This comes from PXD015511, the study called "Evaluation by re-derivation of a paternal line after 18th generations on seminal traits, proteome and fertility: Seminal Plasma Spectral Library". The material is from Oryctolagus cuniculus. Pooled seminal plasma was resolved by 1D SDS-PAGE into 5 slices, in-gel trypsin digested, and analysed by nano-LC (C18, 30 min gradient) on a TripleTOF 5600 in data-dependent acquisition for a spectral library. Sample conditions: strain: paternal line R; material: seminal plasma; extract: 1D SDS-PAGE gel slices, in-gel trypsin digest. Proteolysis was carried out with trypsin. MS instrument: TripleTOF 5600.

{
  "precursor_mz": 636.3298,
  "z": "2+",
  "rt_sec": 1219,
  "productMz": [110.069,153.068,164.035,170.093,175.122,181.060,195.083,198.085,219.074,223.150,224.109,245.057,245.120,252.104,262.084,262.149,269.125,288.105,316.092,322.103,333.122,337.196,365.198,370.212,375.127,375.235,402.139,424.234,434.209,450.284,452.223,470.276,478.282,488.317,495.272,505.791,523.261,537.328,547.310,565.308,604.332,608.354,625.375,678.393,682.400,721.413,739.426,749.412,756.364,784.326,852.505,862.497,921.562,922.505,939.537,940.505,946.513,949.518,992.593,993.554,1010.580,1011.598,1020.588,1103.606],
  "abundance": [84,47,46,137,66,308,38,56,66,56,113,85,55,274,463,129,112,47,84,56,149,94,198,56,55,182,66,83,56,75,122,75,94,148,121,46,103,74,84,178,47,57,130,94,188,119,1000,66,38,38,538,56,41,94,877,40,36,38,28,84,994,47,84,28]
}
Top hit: NM(+15.99)ASLGGHIISR, probability 0.99
Modifications: oxidation on M2
Monoisotopic mass: 1270.6452 Da
Error: -0.1 ppm
Cleavages seen: 10 of 11
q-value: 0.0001
Precursor neutral mass: 1270.645 Da
Residues whose order the peaks leave open: N1-M2
Fragment assignments: 739.426 is y7 | 1010.580 is y10 | 939.537 is y9 | 852.505 is y8 | 262.084 is b2 | 682.400 is y6 | 375.235 is y3 | 333.122 is b3 | 488.317 is y4 | 625.375 is y5 | 262.149 is y2 | 721.413 is y7-H2O | 269.125 is b3-CH4SO | 922.505 is y9-NH3 | 245.057 is b2-NH3 | 110.069 is imm H | 316.092 is b3-NH3 | 993.554 is y10-NH3 | 470.276 is y9^2+ | 402.139 is b4-H2O | 175.122 is y1 | 608.354 is y5-NH3 | 370.212 is y7^2+ | 245.120 is y2-NH3 | 604.332 is precursor-CH4SO^2+ | 505.791 is y10^2+ | 784.326 is b8 | 946.513 is b10-CH4SO